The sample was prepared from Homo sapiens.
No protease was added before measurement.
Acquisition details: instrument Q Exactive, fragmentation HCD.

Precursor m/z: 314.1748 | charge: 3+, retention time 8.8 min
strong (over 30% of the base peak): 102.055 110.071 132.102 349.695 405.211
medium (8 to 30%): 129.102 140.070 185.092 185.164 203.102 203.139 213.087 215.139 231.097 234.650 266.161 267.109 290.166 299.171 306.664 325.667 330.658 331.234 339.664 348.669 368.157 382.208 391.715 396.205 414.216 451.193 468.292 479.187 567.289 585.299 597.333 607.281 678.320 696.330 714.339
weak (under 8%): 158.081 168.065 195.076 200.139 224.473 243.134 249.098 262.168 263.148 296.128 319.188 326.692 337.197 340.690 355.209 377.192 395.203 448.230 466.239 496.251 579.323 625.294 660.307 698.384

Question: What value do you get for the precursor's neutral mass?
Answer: A neutral mass of 939.503 Da follows from (m/z − 1.00728) × 3.

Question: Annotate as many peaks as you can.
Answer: y1 +L (132.102) | y2 +A (203.139) | y3 +K (331.234) | y4 +H (468.292) | y4(2+) (234.650) | y5 +E (597.333) | y5(2+) (299.171) | y6 +T (698.384) | y6(2+) (349.695) | y7(2+) +E (414.216) | b2 +LE (243.134) | b7(2+) (405.211) | y5-H2O (579.323) | y5-H2O(2+) (290.166) | y6-H2O(2+) (340.690) | b7-H2O(2+) (396.205) | a2 (215.139) | KA internal (200.139) | ET-CO internal (203.102) | ET-H2O internal (213.087) | ET internal (231.097) | EH-H2O internal (249.098) | HK internal (266.161) | EH internal (267.109) | HKA internal (337.197) | TEH internal (368.157) | EHK-H2O internal (377.192) | EHK internal (395.203) | EHKA internal (466.239) | TEHK internal (496.251) | imm(E) (102.055) | imm(H) (110.071)

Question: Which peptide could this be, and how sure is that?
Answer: {"LETEHKAL": "99%"}

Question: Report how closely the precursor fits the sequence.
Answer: The deviation from the calculated m/z of 314.1748 is 0.0 ppm.

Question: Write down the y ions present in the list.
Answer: y1, y2, y3, y4, y5, y6 and y7.

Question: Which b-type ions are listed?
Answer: b2 and b7.

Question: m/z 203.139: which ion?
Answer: m/z 203.139 is assigned as y2, that is, the last 2 residues (AL), charge 1+.